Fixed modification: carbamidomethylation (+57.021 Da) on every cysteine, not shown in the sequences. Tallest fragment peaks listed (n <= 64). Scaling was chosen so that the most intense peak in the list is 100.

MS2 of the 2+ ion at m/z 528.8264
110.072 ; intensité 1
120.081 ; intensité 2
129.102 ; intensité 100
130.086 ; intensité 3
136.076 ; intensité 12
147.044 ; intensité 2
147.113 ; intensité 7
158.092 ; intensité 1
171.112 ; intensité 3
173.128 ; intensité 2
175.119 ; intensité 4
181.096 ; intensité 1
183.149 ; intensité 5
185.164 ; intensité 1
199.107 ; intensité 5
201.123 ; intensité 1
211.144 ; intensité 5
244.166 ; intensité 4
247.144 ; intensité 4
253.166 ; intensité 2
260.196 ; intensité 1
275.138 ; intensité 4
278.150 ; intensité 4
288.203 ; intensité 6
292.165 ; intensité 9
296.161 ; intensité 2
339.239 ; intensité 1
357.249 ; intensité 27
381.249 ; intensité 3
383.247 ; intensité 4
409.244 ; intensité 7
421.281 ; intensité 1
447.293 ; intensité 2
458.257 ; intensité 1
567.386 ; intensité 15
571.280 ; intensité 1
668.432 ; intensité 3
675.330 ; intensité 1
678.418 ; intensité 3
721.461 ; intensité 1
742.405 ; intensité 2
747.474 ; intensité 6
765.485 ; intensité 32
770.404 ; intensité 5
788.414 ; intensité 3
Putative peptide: YKPTPIPIK
Conf.: confident
Modifications: none
Molecular formula: C52H85N11O12
Calculated mass: 1055.6379 Da
Backbone bonds with an ion: 7 of 8
Protein match: Desmoglein-2 (DSG2, Q14126)
Position in protein: 368-376
Protein's organism: Homo sapiens
Neutral mass: 1055.638 Da
Stretches of unproven order: P5-I6
Annotated peaks: y1-H2O at 129.102 | y1-NH3 at 130.086 | Imm-Y at 136.076 | y1 at 147.113 | int. PT-CO at 171.112 | int. PT-H2O at 181.096 | int. PI-CO at 183.149 | int. PT at 199.107 | int. PI at 211.144 | y2 at 260.196 | b2-NH3 at 275.138 | int. PTP-H2O at 278.150 | b2 at 292.165 | int. PTP at 296.161 | y3-H2O at 339.239 | y3 at 357.249 | y7++ at 383.247 | int. PTPI at 409.244 | int. PIPI at 421.281 | y8++ at 447.293 | y5 at 567.386 | y6 at 668.432 | y7-H2O at 747.474 | y7 at 765.485

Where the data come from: The sample was obtained from Homo sapiens. Sample conditions: material: tumor tissue; clinical group: papillary craniopharyngioma. The proteins were cleaved with trypsin. The measurements used Q Exactive Plus as the mass spectrometer and HCD for fragmentation.